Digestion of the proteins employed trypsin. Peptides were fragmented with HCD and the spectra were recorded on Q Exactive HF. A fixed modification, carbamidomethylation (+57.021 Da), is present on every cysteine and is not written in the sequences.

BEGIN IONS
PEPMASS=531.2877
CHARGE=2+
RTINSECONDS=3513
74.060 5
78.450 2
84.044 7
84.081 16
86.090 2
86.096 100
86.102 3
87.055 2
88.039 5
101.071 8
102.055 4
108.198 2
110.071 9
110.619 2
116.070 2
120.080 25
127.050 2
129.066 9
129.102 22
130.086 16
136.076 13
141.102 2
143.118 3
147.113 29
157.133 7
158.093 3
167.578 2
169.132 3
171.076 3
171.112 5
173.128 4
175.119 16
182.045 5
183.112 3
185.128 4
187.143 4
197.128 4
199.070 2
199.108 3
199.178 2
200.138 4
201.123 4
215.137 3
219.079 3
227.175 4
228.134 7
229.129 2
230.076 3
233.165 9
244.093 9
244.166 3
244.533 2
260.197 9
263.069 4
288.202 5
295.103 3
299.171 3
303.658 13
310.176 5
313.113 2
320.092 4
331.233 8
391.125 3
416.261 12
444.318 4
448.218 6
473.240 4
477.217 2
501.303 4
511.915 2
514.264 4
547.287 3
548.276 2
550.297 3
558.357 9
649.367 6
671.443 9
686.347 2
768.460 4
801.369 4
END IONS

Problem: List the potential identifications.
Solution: AGDM(ox)LNLALK [99%]

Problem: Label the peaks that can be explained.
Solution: 84.081 = immonium K-17 | 86.096 = immonium L/I | 87.055 = immonium N | 88.039 = immonium D | 101.071 = a2 | 129.066 = b2 | 129.102 = y1-18 | 130.086 = y1-17 | 147.113 = y1 | 244.093 = b3 | 260.197 = y2 | 299.171 = int(NLA) | 320.092 = int(GDM(ox)) | 331.233 = y3 | 391.125 = b4 | 444.318 = y4 | 558.357 = y5 | 671.443 = y6

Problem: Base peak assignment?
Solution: m/z 86.096 is labelled immonium L/I, which refers to the immonium ion of leucine or isoleucine.